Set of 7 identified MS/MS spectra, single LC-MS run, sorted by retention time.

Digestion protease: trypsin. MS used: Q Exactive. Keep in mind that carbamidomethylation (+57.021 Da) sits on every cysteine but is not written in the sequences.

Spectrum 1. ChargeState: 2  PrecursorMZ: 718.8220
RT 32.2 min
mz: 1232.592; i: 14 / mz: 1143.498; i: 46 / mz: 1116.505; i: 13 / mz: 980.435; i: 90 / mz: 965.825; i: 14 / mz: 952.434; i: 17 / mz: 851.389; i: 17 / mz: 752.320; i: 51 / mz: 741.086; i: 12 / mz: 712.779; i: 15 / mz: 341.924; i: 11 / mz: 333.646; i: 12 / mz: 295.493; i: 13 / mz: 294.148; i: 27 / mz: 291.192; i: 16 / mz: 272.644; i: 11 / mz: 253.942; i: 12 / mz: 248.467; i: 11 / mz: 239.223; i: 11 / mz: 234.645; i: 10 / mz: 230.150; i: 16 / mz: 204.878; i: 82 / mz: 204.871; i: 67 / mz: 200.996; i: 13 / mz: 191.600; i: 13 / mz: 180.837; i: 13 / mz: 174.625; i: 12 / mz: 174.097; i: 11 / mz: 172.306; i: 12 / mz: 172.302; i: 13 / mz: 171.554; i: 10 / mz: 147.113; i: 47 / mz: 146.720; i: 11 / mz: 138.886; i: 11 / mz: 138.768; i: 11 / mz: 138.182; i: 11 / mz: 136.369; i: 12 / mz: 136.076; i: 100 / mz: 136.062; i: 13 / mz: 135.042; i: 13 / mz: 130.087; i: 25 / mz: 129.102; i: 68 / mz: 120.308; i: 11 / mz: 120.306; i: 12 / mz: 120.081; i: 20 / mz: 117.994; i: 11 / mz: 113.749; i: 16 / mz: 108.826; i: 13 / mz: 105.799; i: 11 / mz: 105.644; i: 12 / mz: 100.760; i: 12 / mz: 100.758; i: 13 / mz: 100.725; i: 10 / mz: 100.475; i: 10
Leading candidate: RYTSEDVEYM[Oxidation]K
Certainty: high, 99%
Molecular formula: C61H93N15O23S
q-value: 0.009
Precursor neutral mass: 1435.629 Da
Annotated peaks: y1 = 147.113, y2 = 294.148, b6 = 752.320, b7 = 851.389, b8 = 980.435, b9 = 1143.498, y1-H2O = 129.102, y1-NH3 = 130.087, y2-CH4SO = 230.150, a8 = 952.434, immonium Y = 136.076

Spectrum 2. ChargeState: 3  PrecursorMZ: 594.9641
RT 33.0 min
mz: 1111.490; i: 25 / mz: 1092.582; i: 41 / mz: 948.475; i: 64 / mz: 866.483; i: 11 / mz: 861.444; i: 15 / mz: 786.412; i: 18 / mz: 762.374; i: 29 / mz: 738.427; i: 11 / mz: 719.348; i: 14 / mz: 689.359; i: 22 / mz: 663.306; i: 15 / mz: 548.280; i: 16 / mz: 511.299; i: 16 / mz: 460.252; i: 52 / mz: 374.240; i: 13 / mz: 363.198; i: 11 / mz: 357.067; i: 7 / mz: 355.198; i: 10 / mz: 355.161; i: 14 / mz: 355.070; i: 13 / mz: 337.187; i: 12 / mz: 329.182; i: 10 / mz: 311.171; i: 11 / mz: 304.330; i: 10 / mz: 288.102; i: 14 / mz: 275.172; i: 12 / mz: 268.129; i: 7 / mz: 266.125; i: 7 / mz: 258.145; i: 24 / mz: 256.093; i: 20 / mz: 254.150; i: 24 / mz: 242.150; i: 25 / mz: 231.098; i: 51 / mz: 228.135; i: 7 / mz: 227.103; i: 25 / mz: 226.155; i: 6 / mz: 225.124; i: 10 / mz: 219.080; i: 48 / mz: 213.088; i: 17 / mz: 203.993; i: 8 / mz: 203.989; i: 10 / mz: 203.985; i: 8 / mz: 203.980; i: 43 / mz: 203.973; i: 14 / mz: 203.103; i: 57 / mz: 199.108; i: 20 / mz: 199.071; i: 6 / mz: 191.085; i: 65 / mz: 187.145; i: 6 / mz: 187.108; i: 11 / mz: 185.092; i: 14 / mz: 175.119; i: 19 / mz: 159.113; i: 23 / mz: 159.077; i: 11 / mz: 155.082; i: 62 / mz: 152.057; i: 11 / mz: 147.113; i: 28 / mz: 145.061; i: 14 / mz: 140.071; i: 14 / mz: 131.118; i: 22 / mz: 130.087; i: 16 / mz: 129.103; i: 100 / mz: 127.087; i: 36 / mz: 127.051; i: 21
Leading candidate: M[Oxidation]ASVQGTPEQVQHVQK
Certainty: high, 99%
Molecular formula: C74H123N23O26S
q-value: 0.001
Precursor neutral mass: 1781.870 Da
Annotated peaks: y1 = 147.113, y2 = 275.172, y3 = 374.240, y4 = 511.299, y6 = 738.427, y7 = 866.483, y9 = 1092.582, b2 = 219.080, y1-H2O = 129.103, y1-NH3 = 130.087, y2-NH3 = 258.145, b2-CH4SO = 155.082, b3-H2O = 288.102, a2 = 191.085, int(PEQ) = 355.161, int(PEQVQH) = 719.348

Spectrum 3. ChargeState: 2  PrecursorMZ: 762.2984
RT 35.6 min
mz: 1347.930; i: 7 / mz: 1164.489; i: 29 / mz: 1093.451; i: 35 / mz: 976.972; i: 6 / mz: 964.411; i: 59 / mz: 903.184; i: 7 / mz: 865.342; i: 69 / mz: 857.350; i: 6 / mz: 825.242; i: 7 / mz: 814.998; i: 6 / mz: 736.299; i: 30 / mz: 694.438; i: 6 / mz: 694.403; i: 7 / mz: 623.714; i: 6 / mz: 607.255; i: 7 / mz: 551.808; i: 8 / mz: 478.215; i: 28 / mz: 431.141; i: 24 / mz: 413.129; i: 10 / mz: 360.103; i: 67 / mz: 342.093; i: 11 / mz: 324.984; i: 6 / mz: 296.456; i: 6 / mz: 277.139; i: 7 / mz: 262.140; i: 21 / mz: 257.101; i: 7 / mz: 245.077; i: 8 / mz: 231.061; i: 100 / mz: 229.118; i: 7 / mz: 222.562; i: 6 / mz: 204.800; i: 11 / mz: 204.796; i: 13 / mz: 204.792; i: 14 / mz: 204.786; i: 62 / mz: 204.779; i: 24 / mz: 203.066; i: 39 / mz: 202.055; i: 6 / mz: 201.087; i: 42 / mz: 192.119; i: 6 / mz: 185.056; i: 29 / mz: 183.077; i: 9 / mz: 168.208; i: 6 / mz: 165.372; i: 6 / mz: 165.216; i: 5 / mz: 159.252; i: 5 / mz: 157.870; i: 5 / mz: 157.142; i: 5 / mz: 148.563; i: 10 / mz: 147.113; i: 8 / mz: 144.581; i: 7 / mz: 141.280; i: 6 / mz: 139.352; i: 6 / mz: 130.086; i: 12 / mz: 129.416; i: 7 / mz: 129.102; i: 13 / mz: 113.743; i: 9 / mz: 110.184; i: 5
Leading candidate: DDEAEVEEESEDK
Certainty: high, 99%
Molecular formula: C59H90N14O33
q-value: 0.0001
Precursor neutral mass: 1522.582 Da
Annotated peaks: y1 = 147.113, y2 = 262.140, y4 = 478.215, y5 = 607.255, y6 = 736.299, y7 = 865.342, y8 = 964.411, y9 = 1093.451, y10 = 1164.489, b2 = 231.061, b3 = 360.103, b4 = 431.141, y1-H2O = 129.102, y1-NH3 = 130.086, b3-H2O = 342.093, b4-H2O = 413.129, a2 = 203.066, int(EA-H2O) = 183.077, int(EA) = 201.087, int(EV) = 229.118, int(DE) = 245.077

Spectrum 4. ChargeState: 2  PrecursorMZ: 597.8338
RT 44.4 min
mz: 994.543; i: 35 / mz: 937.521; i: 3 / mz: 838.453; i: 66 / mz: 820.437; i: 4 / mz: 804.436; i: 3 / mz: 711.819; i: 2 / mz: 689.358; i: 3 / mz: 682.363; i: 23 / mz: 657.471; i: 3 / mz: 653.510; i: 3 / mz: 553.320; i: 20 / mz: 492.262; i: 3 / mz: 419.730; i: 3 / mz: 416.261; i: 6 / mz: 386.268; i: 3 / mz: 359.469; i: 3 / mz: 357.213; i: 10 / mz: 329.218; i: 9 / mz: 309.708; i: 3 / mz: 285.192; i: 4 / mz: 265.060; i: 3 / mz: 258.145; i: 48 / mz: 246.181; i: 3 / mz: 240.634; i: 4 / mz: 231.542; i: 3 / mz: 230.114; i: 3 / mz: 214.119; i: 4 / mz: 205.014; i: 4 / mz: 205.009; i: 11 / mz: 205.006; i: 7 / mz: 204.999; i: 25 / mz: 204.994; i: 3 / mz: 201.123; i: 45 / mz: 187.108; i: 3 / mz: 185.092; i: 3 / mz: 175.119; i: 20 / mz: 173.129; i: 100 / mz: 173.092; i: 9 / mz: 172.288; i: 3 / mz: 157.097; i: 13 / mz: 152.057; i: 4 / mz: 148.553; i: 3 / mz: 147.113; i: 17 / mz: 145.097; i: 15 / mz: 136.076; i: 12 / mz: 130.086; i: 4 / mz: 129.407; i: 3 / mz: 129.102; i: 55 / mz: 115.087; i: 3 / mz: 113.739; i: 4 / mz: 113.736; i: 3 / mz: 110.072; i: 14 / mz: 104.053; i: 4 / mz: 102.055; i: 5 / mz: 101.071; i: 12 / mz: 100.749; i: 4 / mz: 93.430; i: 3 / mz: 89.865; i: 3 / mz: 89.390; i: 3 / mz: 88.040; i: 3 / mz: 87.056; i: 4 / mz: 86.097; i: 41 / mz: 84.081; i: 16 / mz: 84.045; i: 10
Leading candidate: SLGVGVEHLQR
Certainty: high, 99%
Molecular formula: C51H87N17O16
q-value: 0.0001
Precursor neutral mass: 1193.653 Da
Annotated peaks: y1 = 175.119, y3 = 416.261, y4 = 553.320, y5 = 682.363, y7 = 838.453, y7^2 = 419.730, y8 = 937.521, y9 = 994.543, b2 = 201.123, b3 = 258.145, b4 = 357.213, y7-H2O = 820.437, a2 = 173.129, a4 = 329.218, int(GV-CO) = 129.102, int(GV) = 157.097, int(GVG) = 214.119, immonium E-H2O = 84.045, immonium L/I = 86.097, immonium Q = 101.071, immonium E = 102.055, immonium H = 110.072

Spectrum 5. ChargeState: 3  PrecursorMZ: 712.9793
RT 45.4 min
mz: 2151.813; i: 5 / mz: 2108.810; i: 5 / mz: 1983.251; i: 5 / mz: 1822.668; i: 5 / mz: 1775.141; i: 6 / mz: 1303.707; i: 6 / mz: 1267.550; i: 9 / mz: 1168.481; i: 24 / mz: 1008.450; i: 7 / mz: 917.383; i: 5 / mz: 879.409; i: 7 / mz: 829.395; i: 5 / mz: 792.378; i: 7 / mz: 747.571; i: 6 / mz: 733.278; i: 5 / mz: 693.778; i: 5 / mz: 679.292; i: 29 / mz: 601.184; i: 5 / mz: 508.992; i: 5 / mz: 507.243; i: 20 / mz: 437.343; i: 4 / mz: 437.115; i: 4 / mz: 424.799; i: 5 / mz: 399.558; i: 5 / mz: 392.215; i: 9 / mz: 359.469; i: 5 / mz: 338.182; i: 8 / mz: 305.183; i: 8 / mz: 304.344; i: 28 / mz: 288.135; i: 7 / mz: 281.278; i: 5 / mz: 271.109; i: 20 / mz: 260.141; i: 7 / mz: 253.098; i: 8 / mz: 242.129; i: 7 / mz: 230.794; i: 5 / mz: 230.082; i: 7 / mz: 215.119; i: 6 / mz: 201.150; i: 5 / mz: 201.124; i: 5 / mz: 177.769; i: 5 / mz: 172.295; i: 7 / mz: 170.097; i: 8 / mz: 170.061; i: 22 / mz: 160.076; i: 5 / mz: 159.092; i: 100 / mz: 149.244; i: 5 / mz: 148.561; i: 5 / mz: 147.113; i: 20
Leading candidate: WTQESTHVCESLGDDSSAK
Certainty: high, 99%
Molecular formula: C87H133N25O36S
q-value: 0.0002
Precursor neutral mass: 2135.916 Da
Annotated peaks: y1 = 147.113, y3 = 305.183, y4 = 392.215, y5 = 507.243, y7 = 679.292, y8 = 792.378, y9 = 879.409, y10 = 1008.450, y11 = 1168.481, y12 = 1267.550, b2 = 288.135, y2-NH3 = 201.124, a2 = 260.141, int(THV) = 338.182, immonium W = 159.092

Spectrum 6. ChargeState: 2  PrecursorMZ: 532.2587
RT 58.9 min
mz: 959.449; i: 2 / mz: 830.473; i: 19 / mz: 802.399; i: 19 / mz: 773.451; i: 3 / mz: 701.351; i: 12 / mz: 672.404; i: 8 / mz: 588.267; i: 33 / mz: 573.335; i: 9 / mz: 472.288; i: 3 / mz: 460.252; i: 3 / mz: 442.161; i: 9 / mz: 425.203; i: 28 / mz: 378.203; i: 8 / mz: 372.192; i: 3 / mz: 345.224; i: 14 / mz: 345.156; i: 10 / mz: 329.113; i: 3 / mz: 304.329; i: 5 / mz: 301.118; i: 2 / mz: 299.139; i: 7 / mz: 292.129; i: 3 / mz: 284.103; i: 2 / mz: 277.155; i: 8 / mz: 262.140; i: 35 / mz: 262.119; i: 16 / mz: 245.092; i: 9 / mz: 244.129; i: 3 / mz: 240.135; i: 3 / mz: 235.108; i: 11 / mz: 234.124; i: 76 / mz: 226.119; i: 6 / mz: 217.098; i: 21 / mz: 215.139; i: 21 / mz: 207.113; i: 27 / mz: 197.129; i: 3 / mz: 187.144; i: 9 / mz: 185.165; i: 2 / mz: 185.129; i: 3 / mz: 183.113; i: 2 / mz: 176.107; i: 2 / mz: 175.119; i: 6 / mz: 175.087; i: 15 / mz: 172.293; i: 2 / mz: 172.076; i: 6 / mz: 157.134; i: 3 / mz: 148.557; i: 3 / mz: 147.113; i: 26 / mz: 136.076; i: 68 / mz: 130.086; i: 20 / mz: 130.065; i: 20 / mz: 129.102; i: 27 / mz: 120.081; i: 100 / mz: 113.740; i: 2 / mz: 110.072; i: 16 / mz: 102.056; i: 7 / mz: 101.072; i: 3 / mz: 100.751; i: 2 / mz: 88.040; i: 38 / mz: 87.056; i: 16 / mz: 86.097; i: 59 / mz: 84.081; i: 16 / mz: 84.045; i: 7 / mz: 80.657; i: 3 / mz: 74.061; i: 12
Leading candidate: NFTIYYDK
Certainty: high, 99%
Molecular formula: C51H70N10O15
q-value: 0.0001
Precursor neutral mass: 1062.503 Da
Annotated peaks: y1 = 147.113, y2 = 262.140, y3 = 425.203, y4 = 588.267, y5 = 701.351, y6 = 802.399, b2 = 262.119, y1-H2O = 129.102, y1-NH3 = 130.086, y2-H2O = 244.129, b2-NH3 = 245.092, b3-H2O = 345.156, a1 = 87.056, a2 = 234.124, int(TI-CO) = 187.144, int(TI-H2O) = 197.129, int(TI) = 215.139, int(IY) = 277.155, int(TIY) = 378.203, int(YYD) = 442.161, immonium T = 74.061, immonium K-NH3 = 84.081, immonium L/I = 86.097, immonium D = 88.040, immonium F = 120.081, immonium Y = 136.076
Likely also present: AYGTVIDGLR, 2+, precursor 532.79. Ions: y1 = 175.119, b2 = 235.108, b3 = 292.129, y3 = 345.224, y4 = 460.252, y5 = 573.335, y6 = 672.404, y7 = 773.451, y8 = 830.473

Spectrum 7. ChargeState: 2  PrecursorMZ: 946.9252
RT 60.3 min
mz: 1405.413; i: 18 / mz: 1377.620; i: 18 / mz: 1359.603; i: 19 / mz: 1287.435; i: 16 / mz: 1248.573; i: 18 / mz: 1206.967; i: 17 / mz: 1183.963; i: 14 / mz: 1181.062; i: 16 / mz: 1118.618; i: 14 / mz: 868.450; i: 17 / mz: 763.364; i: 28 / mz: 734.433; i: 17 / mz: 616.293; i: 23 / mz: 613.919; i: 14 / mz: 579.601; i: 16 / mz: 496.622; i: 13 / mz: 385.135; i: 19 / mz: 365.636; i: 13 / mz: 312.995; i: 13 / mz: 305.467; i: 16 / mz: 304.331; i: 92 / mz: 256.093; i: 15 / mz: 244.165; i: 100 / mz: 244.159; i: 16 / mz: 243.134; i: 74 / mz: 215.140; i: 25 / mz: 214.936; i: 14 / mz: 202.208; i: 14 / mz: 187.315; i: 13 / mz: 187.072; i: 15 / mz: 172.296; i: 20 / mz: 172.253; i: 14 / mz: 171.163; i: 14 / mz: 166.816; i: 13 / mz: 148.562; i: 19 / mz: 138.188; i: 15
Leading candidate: IESGEEEENLFDEQPK
Certainty: fairly high, 90%
Molecular formula: C80H121N19O34
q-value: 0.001
Precursor neutral mass: 1891.836 Da
Annotated peaks: y2 = 244.165, y5 = 616.293, y6 = 763.364, y10 = 1248.573, y11 = 1377.620, b2 = 243.134, y11-H2O = 1359.603, a2 = 215.140